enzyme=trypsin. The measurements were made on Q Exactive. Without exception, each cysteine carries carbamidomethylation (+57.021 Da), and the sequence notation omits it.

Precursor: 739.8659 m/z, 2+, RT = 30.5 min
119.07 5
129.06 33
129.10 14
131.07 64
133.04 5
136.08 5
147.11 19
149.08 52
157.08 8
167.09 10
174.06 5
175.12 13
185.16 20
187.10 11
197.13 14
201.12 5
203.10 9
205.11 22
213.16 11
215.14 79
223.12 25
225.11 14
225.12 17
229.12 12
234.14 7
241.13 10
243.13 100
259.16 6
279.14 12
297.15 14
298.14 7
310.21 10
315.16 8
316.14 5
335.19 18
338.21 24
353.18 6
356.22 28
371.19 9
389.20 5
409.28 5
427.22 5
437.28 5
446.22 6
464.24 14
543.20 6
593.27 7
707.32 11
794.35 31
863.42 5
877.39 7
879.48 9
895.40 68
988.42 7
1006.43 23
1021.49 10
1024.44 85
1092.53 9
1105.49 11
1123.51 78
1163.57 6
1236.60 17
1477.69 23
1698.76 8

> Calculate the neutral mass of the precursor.
Subtract 1.00728 from the m/z and multiply the result by 2: 1477.717 Da.

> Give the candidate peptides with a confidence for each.
* ELIVETSNEETSK (0.99)

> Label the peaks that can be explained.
{"y1-18": 129.10, "internal IV-28": 185.16, "internal VE-28": 201.12, "internal IV": 213.16, "a2": 215.14, "b2-18": 225.12, "internal VE": 229.12, "y2": 234.14, "b2": 243.13, "y3": 335.19, "b3-18": 338.21, "b3": 356.22, "b4-18": 437.28, "y4-18": 446.22, "y4": 464.24, "y5": 593.27, "y6": 707.32, "y7": 794.35, "y8-18": 877.39, "y8": 895.40, "y9-18": 1006.43, "y9": 1024.44, "y10-18": 1105.49, "y10": 1123.51, "y11": 1236.60}